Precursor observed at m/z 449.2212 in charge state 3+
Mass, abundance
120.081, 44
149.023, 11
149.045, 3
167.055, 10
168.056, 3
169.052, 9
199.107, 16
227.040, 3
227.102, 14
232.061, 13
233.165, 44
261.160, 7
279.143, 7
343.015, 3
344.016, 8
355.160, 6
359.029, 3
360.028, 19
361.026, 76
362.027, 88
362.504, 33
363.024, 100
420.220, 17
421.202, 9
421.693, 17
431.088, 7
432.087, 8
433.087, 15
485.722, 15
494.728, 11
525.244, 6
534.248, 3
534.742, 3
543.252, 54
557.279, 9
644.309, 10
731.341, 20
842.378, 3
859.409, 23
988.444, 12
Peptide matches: {"FLPEQSSHGTSR": 0.99}
Formula: C57H88N18O20
Bond coverage: 7 of 11
Species: Homo sapiens
Order not fixed by the main ion series: F1-L2, G9-R12
Fragment matches: 120.08 imm(F), 199.11 internal-PE-CO, 227.10 internal-PE, 233.17 a2+, 261.16 b2+, 279.14 y5++, 355.16 internal-PEQ, 362.50 y10+++, 420.22 y4+, 421.20 y8-H2O++, 421.69 y8-NH3++, 485.72 y9-H2O++, 494.73 y9++, 534.25 b10-NH3++, 534.74 y10-NH3++, 543.25 y10++, 557.28 y5+, 644.31 y6+, 731.34 y7+, 842.38 y8-NH3+, 859.41 y8+, 988.44 y9+

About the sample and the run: The sample derives from Homo sapiens. Tandem mass spectra were obtained by HCD.